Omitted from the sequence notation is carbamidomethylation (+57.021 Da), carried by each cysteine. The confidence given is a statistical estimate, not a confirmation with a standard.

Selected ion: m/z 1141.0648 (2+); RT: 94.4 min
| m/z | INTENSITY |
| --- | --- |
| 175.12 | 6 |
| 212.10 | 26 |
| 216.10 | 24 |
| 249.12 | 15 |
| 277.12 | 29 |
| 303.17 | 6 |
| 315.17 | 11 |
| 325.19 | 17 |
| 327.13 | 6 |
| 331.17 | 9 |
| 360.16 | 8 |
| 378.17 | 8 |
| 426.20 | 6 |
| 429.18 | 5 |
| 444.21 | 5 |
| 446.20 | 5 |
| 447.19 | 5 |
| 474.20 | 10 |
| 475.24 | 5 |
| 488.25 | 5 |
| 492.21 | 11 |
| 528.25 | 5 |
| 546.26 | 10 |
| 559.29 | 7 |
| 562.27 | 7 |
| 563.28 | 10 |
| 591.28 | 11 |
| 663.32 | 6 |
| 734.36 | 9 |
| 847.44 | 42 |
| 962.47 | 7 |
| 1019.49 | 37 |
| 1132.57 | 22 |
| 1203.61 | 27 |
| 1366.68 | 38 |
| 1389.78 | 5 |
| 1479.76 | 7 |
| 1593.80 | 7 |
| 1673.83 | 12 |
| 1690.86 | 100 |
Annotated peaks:
m/z 175.12: y1
m/z 212.10: internal PN
m/z 216.10: internal TN
m/z 249.12: a2
m/z 277.12: b2
m/z 315.17: internal TNV
m/z 325.19: internal PNI
m/z 360.16: b3-H2O
m/z 378.17: b3
m/z 444.21: internal ETNV
m/z 474.20: b4-H2O
m/z 475.24: y3
m/z 488.25: internal PNIY
m/z 492.21: b4
m/z 559.29: internal PNIYA
m/z 562.27: y4
m/z 563.28: a5
m/z 591.28: b5
m/z 663.32: y5
m/z 734.36: y6
m/z 847.44: y7
m/z 962.47: y8
m/z 1019.49: y9
m/z 1132.57: y10
m/z 1203.61: y11
m/z 1366.68: y12
m/z 1479.76: y13
m/z 1593.80: y14
m/z 1673.83: y15-NH3
m/z 1690.86: y15
Candidate sequences:
  FETNVPNIYAIGDIATSHYR, probability 99%
Elemental formula: C103H153N27O32
Calculated mass: 2280.1175 Da
Precursor error: -1.1 ppm
Intensity explained: 89%
Backbone bonds with an ion: 17 of 19
Protein: Coenzyme A disulfide reductase (cdr, Q99VC0)
Protein positions: 265-284

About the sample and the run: Sample from Staphylococcus aureus. Conditions of this sample: strain: SA191REV (sequence type 239); material: cells; medium: LB. The proteins were cleaved with trypsin. Spectra from Q Exactive HF.